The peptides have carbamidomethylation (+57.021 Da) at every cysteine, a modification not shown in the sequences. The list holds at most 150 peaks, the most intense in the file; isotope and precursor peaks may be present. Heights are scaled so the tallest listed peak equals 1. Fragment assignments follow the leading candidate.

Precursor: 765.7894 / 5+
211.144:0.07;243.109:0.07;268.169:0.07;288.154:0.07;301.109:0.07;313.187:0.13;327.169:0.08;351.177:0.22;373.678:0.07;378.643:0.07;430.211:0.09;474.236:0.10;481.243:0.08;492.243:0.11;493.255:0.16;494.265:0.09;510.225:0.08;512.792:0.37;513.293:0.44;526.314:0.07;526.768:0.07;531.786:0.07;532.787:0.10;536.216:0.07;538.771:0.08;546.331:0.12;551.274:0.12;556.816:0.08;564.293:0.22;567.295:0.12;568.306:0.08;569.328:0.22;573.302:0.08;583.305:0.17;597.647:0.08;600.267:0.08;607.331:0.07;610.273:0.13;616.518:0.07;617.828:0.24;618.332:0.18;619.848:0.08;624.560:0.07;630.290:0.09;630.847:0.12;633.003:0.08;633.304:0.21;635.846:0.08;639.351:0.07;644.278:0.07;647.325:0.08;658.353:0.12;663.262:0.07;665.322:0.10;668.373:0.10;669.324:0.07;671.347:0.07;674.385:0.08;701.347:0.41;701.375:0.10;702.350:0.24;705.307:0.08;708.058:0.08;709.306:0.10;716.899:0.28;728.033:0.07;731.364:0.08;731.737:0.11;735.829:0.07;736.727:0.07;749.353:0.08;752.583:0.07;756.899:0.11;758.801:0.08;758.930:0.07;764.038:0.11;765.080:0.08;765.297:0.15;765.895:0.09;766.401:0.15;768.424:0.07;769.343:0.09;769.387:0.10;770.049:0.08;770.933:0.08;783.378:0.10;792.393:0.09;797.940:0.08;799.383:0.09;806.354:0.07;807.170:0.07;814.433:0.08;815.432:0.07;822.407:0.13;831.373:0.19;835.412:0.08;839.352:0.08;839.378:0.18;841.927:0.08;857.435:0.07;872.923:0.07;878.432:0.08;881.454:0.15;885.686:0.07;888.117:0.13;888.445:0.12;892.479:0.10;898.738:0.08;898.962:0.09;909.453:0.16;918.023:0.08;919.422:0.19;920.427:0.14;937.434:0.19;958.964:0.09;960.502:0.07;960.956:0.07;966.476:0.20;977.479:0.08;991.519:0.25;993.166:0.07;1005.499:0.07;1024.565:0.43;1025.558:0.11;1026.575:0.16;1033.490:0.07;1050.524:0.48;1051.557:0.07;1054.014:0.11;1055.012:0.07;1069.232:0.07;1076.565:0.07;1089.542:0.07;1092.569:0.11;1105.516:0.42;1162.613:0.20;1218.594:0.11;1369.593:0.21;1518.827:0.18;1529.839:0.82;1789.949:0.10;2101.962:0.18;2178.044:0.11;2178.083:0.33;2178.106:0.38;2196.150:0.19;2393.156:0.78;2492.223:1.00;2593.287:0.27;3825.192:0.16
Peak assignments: 493.26 -> y4 | 564.29 -> y5 | 701.35 -> y6 | 351.18 -> y6(2+) | 814.43 -> y7 | 1024.57 -> y9 | 512.79 -> y9(2+) | 569.33 -> y10(2+) | 1789.95 -> y16 | 1054.01 -> y19(2+) | 2178.04 -> y20 | 1089.54 -> y20(2+) | 769.39 -> y21(3+) | 2393.16 -> y22 | 2492.22 -> y23 | 888.12 -> y25(3+) | 600.27 -> b6 | 937.43 -> b9 | 1050.52 -> b10 | 617.83 -> b12(2+) | 716.90 -> b14(2+) | 919.42 -> b9-H2O | 1033.49 -> b10-NH3 | 573.30 -> b11-H2O(2+) | 658.35 -> b13-H2O(2+) | 513.29 -> y9(2+) M+1 | 618.33 -> b12(2+) M+1 | 702.35 -> y6 M+1 | 815.43 -> y7 M+1 | 888.45 -> y25(3+) M+1 | 920.43 -> b9-H2O M+1
Assignment: ATNPSEHTVILAVVSQASDDHEEASVLPLLHAGFNR
ID confidence: probable
Close rivals: none
Elemental formula: C166H262N48O56; Monoisotopic mass: 3823.9129 Da; Error: -0.6 ppm; Protein: High affinity cAMP-specific and IBMX-insensitive 3',5'-cyclic phosphodiesterase 8B (Pde8b, E9Q4S1); Order not shown by the fragments: A1-E6, H7-V9, S18-D20, H21-V26, P28-L29, G33-R36

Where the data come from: Organism of origin: Mus musculus. Conditions of this sample: material: bone marrow myeloma cells; treatment: immunoprecipitation with anti-YBX1 antibody; extract: YBX1 immunoprecipitate, in-gel trypsin digest. Proteins were digested with trypsin. The fragmentation method was CID, and the measurements were made on Q Exactive HF.